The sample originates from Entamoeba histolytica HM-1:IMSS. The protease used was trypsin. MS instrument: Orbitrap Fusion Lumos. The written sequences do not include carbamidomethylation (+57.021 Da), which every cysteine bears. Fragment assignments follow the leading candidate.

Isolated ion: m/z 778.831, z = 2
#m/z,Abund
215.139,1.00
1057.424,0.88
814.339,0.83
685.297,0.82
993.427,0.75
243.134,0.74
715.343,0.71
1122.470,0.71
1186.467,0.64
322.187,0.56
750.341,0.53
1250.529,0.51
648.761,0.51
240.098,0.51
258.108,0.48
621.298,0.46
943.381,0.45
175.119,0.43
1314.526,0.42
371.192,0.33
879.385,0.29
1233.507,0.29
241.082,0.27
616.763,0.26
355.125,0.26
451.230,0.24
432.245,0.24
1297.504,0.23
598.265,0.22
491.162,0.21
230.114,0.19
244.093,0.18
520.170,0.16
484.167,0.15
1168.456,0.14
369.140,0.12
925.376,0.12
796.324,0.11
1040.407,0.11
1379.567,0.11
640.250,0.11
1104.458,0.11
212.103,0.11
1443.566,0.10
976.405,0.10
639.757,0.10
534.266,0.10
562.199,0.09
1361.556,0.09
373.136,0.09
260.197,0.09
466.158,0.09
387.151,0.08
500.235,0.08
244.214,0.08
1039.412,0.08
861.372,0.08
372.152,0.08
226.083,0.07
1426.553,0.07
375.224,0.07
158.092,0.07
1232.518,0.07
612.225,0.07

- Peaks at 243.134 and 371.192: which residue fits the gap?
  The difference is 128.058, which corresponds to glutamine (Q), residue mass 128.059.

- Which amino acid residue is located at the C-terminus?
  R, arginine.

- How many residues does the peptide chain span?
  Residue count: 12.

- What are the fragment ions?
  175.119 -> y1 +R, 322.187 -> y2 +F, 451.230 -> y3 +E, 598.265 -> y4 +M(+15.99), 685.297 -> y5 +S, 814.339 -> y6 +E, 943.381 -> y7 +E, 1057.424 -> y8 +N, 1186.467 -> y9 +E, 1314.526 -> y10 +Q, 1443.566 -> y11 +E, 243.134 -> b2 +IE, 371.192 -> b3 +Q, 500.235 -> b4 +E, 158.092 -> y1-NH3, 534.266 -> y4-CH4SO, 621.298 -> y5-CH4SO, 750.341 -> y6-CH4SO, 796.324 -> y6-H2O, 879.385 -> y7-CH4SO, 925.376 -> y7-H2O, 993.427 -> y8-CH4SO, 1039.412 -> y8-H2O, 1040.407 -> y8-NH3, 1122.470 -> y9-CH4SO, 1168.456 -> y9-H2O, 1250.529 -> y10-CH4SO, 1297.504 -> y10-NH3, 648.761 -> y10-H2O++, 1379.567 -> y11-CH4SO, 1426.553 -> y11-NH3, 215.139 -> a2, 226.083 -> int EN-H2O, 230.114 -> int EQ-CO, 240.098 -> int EQ-H2O, 244.093 -> int EN, 258.108 -> int EQ, 355.125 -> int ENE-H2O, 369.140 -> int EQE-H2O, 372.152 -> int QEN, 373.136 -> int ENE, 387.151 -> int EQE

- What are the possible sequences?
  IEQENEESM(+15.99)EFR (99%)

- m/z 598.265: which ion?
  m/z 598.265: y4, the last 4 residues (MEFR), charge 1+.

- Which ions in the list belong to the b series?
  b2, b3 and b4.